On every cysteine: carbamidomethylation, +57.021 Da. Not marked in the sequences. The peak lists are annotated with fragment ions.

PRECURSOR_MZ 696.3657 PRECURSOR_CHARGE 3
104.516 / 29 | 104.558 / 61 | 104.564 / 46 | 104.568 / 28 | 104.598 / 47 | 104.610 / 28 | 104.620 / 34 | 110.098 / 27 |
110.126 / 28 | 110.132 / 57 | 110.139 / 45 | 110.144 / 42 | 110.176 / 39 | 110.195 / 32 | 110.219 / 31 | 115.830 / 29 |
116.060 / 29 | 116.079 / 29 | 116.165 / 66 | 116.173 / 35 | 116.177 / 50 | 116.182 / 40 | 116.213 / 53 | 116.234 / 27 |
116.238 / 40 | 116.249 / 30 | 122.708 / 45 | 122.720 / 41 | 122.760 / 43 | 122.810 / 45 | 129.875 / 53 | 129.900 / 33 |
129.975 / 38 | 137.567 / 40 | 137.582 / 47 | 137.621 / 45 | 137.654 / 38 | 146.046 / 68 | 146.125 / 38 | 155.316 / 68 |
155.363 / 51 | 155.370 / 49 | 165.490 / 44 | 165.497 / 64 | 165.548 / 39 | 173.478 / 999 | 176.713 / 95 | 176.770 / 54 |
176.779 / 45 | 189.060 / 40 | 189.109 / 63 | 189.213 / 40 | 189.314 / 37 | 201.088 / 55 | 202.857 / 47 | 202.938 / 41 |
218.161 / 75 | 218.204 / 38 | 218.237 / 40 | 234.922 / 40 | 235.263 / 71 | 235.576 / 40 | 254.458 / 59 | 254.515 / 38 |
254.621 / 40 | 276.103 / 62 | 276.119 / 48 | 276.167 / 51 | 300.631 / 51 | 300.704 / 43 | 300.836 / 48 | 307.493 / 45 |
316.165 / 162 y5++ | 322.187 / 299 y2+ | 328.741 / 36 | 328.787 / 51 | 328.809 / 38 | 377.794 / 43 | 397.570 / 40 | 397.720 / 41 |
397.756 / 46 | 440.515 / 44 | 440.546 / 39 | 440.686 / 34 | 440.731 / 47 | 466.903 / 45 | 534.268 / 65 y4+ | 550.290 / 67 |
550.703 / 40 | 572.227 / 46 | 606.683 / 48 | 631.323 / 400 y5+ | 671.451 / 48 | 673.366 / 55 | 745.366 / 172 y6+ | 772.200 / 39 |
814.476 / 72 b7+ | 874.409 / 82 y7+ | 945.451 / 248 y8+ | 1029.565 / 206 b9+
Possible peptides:
1) VPLYLLDTNIAENPPDFR (0.90)
Mods: none
Molecular formula: C96H147N23O29
Monoisotopic mass: 2086.0735 Da
Precursor error: +0.8 ppm
Explained intensity: 25%
Bonds covered: 8 of 17
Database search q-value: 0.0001
Protein: glycogen phosphorylase (DVU_2349, Q729K1)
Taxon: Nitratidesulfovibrio vulgaris

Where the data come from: The sample originates from Nitratidesulfovibrio vulgaris str. Hildenborough. Experimental condition: strain: Hildenborough DSM 644; material: whole cell pellet; treatment: no sulfamethoxazole; dose: 0 µM; medium: hydrogen, acetate, sulfate; time: day 31, late stationary phase; extract: tryptic digest of crude extract. The peptides come from proteins digested with trypsin. Instrument: Orbitrap Fusion (fragmentation by HCD).